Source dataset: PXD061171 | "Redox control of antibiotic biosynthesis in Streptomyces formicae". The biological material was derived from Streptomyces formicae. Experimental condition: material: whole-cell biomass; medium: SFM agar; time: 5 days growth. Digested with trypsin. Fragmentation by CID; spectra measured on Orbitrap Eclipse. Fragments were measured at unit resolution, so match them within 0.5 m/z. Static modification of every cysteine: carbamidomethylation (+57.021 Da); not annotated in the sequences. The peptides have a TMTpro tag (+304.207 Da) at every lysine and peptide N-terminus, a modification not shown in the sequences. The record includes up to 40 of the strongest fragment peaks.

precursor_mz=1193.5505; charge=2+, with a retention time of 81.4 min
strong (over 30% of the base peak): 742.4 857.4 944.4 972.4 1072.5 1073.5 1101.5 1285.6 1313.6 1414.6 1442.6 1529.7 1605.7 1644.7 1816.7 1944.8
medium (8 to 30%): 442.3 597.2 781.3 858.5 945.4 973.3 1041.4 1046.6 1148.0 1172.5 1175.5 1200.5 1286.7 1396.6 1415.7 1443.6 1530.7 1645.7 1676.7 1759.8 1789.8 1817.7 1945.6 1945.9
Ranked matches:
1. HGAGDDDEVIEYAICDFR - very high, 99%
Mods: only the fixed ones
Calculated mass: 2385.0868 Da
Species: Streptomyces formicae
Order taken from the database: G2-A3, C15-R18
Marked peaks:
442.3: b1
597.2: y4
742.4: b5
781.3: y6
857.4: b6
858.5: b6+i
944.4: y7
945.4: y7+i
972.4: b7
973.3: b7+i
1101.5: b8
1172.5: a9
1200.5: b9
1285.6: y10
1286.7: y10+i
1313.6: b10
1396.6: y11-18
1414.6: y11
1415.7: y11+i
1442.6: b11
1443.6: b11+i
1529.7: y12
1530.7: y12+i
1605.7: b12
1644.7: y13
1645.7: y13+i
1676.7: b13
1759.8: y14
1789.8: b14
1816.7: y15
1817.7: y15+i
1944.8: y17
1945.6: y17+i